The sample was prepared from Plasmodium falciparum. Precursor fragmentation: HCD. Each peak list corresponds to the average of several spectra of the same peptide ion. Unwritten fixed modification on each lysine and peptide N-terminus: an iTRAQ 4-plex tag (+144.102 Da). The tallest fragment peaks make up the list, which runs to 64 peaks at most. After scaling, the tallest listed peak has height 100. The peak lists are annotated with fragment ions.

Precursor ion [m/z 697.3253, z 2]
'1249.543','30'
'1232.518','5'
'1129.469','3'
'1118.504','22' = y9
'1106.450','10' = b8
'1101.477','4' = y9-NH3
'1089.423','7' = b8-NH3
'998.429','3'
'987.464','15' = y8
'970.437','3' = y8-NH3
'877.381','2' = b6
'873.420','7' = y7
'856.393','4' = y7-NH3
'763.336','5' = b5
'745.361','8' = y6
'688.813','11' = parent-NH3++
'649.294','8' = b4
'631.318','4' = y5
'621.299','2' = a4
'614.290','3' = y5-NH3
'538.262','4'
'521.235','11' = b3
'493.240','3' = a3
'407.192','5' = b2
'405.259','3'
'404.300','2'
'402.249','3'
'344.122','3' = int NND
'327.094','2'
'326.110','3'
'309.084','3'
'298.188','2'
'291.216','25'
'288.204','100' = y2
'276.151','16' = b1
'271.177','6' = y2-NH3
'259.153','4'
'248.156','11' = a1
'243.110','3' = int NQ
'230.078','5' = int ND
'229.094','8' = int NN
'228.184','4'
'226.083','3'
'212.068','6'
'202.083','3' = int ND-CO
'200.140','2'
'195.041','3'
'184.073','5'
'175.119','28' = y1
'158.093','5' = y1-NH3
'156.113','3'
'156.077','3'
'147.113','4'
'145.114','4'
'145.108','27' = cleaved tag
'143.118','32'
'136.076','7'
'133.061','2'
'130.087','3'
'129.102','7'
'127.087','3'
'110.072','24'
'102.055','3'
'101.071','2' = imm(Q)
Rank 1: MMNQNNNDIR (99%)
Molecular formula: C51[13C]3H92N19[15N]O19S2 | Intensity explained: 62% | Backbone bonds with an ion: 8 of 9